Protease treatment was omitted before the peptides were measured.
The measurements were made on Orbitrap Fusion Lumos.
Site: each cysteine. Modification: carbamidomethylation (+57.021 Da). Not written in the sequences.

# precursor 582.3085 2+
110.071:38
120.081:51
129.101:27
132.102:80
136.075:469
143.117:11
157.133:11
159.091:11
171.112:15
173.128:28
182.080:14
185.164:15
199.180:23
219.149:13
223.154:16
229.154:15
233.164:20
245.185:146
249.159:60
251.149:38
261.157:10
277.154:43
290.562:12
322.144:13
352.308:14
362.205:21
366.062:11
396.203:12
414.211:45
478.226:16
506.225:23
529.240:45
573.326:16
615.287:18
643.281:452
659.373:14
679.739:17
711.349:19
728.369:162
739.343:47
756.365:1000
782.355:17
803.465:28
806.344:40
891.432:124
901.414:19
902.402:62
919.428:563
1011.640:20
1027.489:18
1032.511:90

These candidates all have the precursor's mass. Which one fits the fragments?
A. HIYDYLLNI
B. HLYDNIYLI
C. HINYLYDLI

The answer is B, HLYDNIYLI. Matched b and y ions: 5 for A, 10 for B and 5 for C.

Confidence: 99%
What each peak is:
* 132.102 = y1
* 245.185 = y2
* 251.149 = b2
* 414.211 = b3
* 529.240 = b4
* 643.281 = b5
* 322.144 = b5^2
* 756.365 = b6
* 919.428 = b7
* 1032.511 = b8
* 396.203 = b3-H2O
* 739.343 = b6-NH3
* 901.414 = b7-H2O
* 902.402 = b7-NH3
* 223.154 = a2
* 615.287 = a5
* 728.369 = a6
* 891.432 = a7
* 249.159 = internal LY-CO
* 277.154 = internal LY
* 506.225 = internal LYDN
* 110.071 = H immonium
* 136.075 = Y immonium